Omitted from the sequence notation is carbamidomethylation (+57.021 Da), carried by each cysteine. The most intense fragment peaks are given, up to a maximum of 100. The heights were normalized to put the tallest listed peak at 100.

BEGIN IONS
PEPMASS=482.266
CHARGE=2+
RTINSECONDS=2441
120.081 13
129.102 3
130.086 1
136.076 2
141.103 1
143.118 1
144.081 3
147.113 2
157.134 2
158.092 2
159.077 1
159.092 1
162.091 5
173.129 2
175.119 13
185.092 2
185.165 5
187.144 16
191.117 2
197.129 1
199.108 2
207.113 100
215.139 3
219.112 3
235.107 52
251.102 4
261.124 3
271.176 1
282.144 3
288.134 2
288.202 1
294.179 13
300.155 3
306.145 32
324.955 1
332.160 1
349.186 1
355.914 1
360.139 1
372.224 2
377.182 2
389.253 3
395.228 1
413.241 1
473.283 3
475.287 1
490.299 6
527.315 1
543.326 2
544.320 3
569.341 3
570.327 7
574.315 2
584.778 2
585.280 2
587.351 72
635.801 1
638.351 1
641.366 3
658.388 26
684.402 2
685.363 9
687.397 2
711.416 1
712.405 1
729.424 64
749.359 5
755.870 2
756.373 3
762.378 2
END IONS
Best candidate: SFAAPTTLR (confidence 99%)
PTMs: none; Elemental formula: C43H70N12O13; Calculated mass: 962.5185 Da; Explained intensity: 84%; Cleavages seen: 7 of 8; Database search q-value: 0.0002; Protein: Chromosome partition protein Smc (smc, P9WGF3); Species: Mycobacterium tuberculosis; Observed mass: 962.517 Da; Residues the ladder does not order: S1-F2
Ions assigned: y1+ at 175.119 | y2+ at 288.202 | y3+ at 389.253 | y4+ at 490.299 | y5+ at 587.351 | y5++ at 294.179 | y6+ at 658.388 | y7+ at 729.424 | b2+ at 235.107 | b3+ at 306.145 | b4+ at 377.182 | y1-NH3+ at 158.092 | y2-NH3+ at 271.176 | y3-NH3+ at 372.224 | y5-H2O+ at 569.341 | y5-NH3+ at 570.327 | y6-NH3+ at 641.366 | y7-H2O+ at 711.416 | y7-NH3+ at 712.405 | b3-H2O+ at 288.134 | a2+ at 207.113 | a4+ at 349.186 | int(TL-CO) at 187.144 | int(FA-CO) at 191.117 | int(TL-H2O) at 197.129 | int(PT) at 199.108 | int(TL) at 215.139 | int(FA) at 219.112 | int(PTT-H2O) at 282.144 | int(PTT) at 300.155 | int(PTTL) at 413.241 | imm(F) at 120.081

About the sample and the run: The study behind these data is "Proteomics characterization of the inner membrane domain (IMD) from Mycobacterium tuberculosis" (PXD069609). Material from Mycobacterium tuberculosis TBR27 was analysed. The sample: material: inner membrane domain fraction; medium: Middlebrook 7H9 with OADC. Protease: trypsin. Tandem mass spectra were obtained on Q Exactive.